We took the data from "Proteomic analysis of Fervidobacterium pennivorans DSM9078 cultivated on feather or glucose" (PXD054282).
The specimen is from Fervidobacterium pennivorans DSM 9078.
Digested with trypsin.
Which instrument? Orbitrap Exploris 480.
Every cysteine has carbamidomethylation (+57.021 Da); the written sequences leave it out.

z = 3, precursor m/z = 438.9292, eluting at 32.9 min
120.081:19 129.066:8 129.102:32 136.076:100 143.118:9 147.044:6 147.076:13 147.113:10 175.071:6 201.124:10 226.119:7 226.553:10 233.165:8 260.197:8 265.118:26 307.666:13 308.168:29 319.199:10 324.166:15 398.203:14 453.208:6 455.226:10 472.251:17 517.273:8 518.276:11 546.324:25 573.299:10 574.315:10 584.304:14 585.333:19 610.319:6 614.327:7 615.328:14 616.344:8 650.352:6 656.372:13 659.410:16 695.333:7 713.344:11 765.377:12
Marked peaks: 147.113 = y1 | 319.199 = y3 | 546.324 = y6 | 659.410 = y7 | 472.251 = b5 | 585.333 = b6 | 656.372 = b7 | 129.102 = y1-H2O | 201.124 = y2-NH3 | 120.081 = b3-H2O 2+ | 455.226 = b5-NH3
Putative peptide: KGATNLAIGAVTAK (confidence 90%)
Modifications: none | Molecular formula: C57H103N17O18 | Monoisotopic mass: 1313.7667 Da | Precursor mass error: -0.7 ppm | Matched intensity: 31% | Bond coverage: 6 of 13 | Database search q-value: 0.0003 | Source protein: L-lactate dehydrogenase (ldh, H9UDA3)